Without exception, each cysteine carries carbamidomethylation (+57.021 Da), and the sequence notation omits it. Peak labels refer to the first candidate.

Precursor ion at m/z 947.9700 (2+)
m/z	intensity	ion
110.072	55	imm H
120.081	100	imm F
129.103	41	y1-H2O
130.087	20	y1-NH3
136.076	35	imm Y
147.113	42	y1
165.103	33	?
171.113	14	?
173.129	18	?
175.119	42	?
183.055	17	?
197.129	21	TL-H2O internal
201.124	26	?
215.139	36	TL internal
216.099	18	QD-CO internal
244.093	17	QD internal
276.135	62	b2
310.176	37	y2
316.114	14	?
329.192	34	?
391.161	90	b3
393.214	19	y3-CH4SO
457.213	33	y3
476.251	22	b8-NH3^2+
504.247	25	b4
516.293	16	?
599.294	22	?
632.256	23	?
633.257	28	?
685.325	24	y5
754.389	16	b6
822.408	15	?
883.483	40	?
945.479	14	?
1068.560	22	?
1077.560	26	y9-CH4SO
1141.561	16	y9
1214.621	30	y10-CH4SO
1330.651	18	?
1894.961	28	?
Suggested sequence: FQDILHTLNQDIM[+15.9949]YK
Confidence: very strong
Modified residues: oxidation on M13 | Molecular formula: C85H131N21O26S | Precursor mass error: -2.1 ppm | Explained intensity: 65% | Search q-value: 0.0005 | Order taken from the database: F1-Q2, L5-H6, T7-Q10, D11-I12

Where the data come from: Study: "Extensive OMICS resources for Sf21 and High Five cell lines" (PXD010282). The study's record names Spodoptera frugiperda and Trichoplusia ni. The sample: strain: Sf21; material: cells; extract: tryptic peptides, high pH reversed-phase prefractionated; method: MaxQuant Andromeda peak list, HCD FTMS. The digesting enzyme was trypsin. Fragment m/z values are singly charged equivalents where a charge could be assigned, and as recorded otherwise.